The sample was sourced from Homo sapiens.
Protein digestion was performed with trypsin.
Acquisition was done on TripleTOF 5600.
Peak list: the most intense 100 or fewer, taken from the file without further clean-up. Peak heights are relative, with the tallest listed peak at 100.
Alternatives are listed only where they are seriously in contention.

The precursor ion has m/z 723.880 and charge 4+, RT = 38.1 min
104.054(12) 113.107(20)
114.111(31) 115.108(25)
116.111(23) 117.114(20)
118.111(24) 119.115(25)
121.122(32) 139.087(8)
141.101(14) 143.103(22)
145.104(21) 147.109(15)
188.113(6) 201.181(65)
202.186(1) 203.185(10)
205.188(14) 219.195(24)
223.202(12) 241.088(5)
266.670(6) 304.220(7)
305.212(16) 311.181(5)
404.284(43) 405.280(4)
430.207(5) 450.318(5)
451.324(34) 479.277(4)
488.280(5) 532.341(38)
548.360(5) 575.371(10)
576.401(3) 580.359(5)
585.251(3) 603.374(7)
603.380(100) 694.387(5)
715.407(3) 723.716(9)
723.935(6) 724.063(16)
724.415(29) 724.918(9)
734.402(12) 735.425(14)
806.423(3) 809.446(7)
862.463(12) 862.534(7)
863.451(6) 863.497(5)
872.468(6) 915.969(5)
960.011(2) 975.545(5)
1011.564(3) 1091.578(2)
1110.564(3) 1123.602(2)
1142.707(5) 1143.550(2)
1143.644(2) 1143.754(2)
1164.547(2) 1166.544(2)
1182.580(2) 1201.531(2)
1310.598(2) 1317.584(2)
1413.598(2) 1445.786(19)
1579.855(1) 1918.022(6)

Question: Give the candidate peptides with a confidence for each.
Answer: [iTRAQ8plex]-VQAMQISSEK[iTRAQ8plex]EEDDNEK[iTRAQ8plex]
Certainty: 0.99

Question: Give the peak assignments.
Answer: 451.32 (y1); 580.36 (y2); 809.45 (y4); 915.97 (y10++); 404.28 (b1); 532.34 (b2); 603.37 (b3); 862.46 (b5); 975.55 (b6); 1164.55 (y7-H2O); 863.45 (y9-H2O++); 575.37 (a3); 806.42 (int(K[iTRAQ8plex]EED)); 104.05 (immonium M); 305.21 (whole tag); 113.11 (reporter ion); 114.11 (reporter ion); 115.11 (reporter ion); 116.11 (reporter ion); 117.11 (reporter ion); 118.11 (reporter ion); 119.12 (reporter ion); 121.12 (reporter ion)

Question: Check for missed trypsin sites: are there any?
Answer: Uncut after K10; total 1.

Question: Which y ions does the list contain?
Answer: y1, y2, y4 and y10.